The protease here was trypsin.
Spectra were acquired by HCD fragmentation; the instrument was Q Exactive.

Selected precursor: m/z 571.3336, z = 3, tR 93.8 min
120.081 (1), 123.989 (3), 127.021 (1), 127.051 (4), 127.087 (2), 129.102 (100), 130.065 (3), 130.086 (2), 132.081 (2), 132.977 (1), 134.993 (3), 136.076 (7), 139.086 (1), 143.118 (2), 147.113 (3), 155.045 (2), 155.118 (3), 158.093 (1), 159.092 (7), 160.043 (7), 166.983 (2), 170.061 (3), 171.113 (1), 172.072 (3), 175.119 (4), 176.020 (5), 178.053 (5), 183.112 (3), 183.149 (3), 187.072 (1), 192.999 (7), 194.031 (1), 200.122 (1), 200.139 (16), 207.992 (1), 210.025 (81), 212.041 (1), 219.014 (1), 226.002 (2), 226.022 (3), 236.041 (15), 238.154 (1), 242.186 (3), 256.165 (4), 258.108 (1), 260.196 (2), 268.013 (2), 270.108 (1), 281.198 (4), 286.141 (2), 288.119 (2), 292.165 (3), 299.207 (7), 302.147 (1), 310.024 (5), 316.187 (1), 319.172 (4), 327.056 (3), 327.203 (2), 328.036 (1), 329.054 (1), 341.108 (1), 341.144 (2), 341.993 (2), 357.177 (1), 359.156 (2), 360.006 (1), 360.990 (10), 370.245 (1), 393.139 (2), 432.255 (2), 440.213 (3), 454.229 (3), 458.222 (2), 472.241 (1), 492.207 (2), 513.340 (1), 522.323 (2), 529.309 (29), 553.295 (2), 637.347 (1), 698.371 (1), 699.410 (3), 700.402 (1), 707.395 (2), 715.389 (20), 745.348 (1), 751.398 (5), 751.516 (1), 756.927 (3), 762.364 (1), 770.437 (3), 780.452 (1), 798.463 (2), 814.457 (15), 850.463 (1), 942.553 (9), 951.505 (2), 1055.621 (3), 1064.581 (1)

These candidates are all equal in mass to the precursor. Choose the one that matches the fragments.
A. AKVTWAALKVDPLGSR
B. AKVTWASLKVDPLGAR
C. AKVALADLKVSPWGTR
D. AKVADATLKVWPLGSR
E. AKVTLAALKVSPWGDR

D, peptide AKVADATLKVWPLGSR. A count of matched b and y ions gives 9 for A, 6 for B, 6 for C, 13 for D and 6 for E.

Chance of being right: 99%
Peak identities:
mz,ion
175.119,y1 +R
319.172,y3 +GS
432.255,y4 +L
529.309,y5 +P
715.389,y6 +W
814.457,y7 +V
942.553,y8 +K
707.395,y13(2+)
756.927,y14(2+) +V
200.139,b2 +AK
299.207,b3 +V
370.245,b4 +A
770.437,b8
158.093,y1-NH3
302.147,y3-NH3
183.112,b2-NH3
281.198,b3-H2O
258.108,internal ADA
270.108,internal DAT-H2O
286.141,internal VAD
288.119,internal DAT
357.177,internal VADA
359.156,internal ADAT
159.092,W immonium